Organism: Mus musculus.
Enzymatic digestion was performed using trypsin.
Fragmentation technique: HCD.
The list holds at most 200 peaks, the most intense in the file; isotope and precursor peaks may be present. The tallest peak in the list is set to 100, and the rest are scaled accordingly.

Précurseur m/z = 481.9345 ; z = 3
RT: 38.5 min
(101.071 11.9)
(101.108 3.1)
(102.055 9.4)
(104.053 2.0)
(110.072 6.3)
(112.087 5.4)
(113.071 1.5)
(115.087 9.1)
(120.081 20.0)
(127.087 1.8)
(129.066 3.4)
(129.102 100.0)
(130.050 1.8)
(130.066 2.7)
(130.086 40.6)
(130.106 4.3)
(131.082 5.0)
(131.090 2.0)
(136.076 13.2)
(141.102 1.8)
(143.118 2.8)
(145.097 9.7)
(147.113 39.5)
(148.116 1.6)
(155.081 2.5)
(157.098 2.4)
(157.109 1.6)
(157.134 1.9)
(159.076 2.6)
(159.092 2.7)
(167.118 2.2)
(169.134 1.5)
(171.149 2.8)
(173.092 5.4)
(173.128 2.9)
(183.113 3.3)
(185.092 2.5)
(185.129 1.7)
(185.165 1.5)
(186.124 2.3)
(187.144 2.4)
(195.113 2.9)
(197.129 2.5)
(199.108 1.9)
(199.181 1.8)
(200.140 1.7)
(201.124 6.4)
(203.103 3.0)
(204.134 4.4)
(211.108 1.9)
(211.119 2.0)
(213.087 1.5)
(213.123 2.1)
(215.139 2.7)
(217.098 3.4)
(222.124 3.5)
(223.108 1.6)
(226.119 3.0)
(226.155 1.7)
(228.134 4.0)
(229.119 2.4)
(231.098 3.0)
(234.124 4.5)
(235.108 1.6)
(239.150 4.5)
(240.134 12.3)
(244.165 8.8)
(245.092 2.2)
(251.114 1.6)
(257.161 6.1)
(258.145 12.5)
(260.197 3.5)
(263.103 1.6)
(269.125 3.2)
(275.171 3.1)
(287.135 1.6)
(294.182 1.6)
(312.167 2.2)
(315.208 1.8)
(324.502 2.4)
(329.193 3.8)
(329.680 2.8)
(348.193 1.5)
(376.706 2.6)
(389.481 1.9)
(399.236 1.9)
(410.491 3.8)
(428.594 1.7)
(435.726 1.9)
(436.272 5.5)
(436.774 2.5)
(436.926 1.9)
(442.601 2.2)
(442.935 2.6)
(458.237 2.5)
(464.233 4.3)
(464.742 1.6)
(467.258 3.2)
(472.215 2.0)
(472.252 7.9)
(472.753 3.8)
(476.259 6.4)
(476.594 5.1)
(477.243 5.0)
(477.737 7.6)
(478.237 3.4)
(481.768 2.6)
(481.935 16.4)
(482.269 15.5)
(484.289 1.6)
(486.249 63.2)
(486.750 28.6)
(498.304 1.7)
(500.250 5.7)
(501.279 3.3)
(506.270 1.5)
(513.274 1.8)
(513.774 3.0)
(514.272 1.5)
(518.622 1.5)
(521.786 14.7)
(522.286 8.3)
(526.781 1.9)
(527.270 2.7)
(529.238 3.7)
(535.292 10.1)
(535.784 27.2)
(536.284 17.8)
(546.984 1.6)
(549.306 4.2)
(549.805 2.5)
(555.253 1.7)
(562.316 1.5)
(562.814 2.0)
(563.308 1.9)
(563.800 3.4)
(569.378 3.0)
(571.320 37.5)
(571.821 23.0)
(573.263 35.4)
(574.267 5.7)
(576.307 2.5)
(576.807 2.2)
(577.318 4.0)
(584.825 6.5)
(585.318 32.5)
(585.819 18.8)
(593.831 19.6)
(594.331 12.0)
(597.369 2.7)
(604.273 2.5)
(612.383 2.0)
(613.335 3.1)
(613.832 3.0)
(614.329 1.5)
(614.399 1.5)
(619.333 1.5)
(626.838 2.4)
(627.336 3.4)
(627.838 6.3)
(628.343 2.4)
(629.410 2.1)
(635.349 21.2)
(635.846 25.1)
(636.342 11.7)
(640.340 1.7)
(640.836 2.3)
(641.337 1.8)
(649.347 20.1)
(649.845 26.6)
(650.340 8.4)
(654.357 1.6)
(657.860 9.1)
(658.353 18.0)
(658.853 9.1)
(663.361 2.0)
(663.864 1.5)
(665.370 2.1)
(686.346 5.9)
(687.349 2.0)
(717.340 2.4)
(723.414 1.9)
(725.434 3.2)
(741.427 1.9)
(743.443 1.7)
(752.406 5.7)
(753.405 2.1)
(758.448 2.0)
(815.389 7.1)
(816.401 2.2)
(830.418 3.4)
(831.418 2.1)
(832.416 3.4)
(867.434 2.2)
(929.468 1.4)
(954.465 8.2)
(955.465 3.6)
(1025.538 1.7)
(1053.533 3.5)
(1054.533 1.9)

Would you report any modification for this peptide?
Negative.

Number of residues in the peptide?
A total of 12 residues.

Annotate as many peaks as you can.
immonium Q 101.071
immonium K 101.108
immonium E 102.055
immonium R-NH3 112.087
y1-H2O+ 129.102
y1-NH3+ 130.086
y1-NH3+ M+1 131.090
a2+ 145.097
y1+ 147.113
y1+ M+1 148.116
b2-H2O+ 155.081
b2+ 173.092
y2-H2O+ 257.161
y2-NH3+ 258.145
y2+ 275.171
b5++ 287.135
b3-NH3+ 312.167
y5++ 315.208
b3+ 329.193
internal LER 399.236
y7++ 436.272
y7++ M+1 436.774
b4+ 458.237
internal ARED 472.215
precursor-NH3+++ 476.259
precursor-NH3+++ M+1 476.594
b8-H2O++ 477.243
b8-NH3++ 477.737
b8-NH3++ M+1 478.237
precursor+++ 481.935
precursor+++ M+1 482.269
internal ERVV 484.289
b8++ 486.249
b8++ M+1 486.750
internal LERV 498.304
b9-H2O++ 526.781
b9-NH3++ 527.270
b9++ 535.784
b9++ M+1 536.284
y9-H2O++ 549.306
y9-H2O++ M+1 549.805
b5-H2O+ 555.253
b5+ 573.263
b5+ M+1 574.267
b10-H2O++ 576.307
b10-H2O++ M+1 576.807
b10++ 585.318
b10++ M+1 585.819
y5-NH3+ 612.383
y10-NH3++ 627.838
y10-NH3++ M+1 628.343
y5+ 629.410
b11-H2O++ 640.340
b11-NH3++ 640.836
b11-NH3++ M+1 641.337
b11++ 649.347
b11++ M+1 649.845
a6+ 658.353
y11-NH3++ 663.361
y11-NH3++ M+1 663.864
b6+ 686.346
b6+ M+1 687.349
y6-NH3+ 741.427
y6+ 758.448
b7+ 815.389
b8-NH3+ 954.465
b8-NH3+ M+1 955.465
b9-NH3+ 1053.533
b9-NH3+ M+1 1054.533

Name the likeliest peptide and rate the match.
TAREDLERVVQK
P(correct): 0.99
Other candidates: none found